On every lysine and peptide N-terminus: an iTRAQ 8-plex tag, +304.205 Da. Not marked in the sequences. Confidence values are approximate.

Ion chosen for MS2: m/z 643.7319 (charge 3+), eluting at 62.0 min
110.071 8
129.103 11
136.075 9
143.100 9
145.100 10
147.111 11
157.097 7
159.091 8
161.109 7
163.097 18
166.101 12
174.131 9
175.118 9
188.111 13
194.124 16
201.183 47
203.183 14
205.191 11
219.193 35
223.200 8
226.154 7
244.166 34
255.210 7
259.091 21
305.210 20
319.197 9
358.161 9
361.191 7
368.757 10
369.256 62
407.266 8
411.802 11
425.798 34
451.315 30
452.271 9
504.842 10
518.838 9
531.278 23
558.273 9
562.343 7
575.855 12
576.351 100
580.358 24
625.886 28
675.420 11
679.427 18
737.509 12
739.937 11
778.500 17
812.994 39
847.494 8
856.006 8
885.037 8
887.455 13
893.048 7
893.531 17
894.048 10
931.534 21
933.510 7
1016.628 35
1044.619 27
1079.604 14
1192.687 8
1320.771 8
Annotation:
ion	m/z
y1	451.315
y2	580.358
y3	679.427
y4	778.500
y5	893.531
y6	1079.604
y7	1192.687
b1	737.509
b1 2+	369.256
b2 2+	425.798
b3 2+	518.838
b4 2+	576.351
b5 2+	625.886
b6 2+	675.420
b7 2+	739.937
y2-H2O	562.343
imm. W	159.091
cleaved tag	305.210
Rank 1: KIWDVVEK
How sure: firm
Chemical formula: C69[13C]21H149N20[15N]3O22
Calculated monoisotopic mass: 1928.1863 Da
Backbone bonds with an ion: 7 of 7
Order not fixed by the main ion series: none

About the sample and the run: The biological source of the sample is Bos taurus. Sample conditions: material: serum; extract: abundant protein depletion (ProteoMiner), tryptic peptides. The peptides result from digestion with trypsin. The spectra come from LTQ Orbitrap, and fragmentation was by HCD.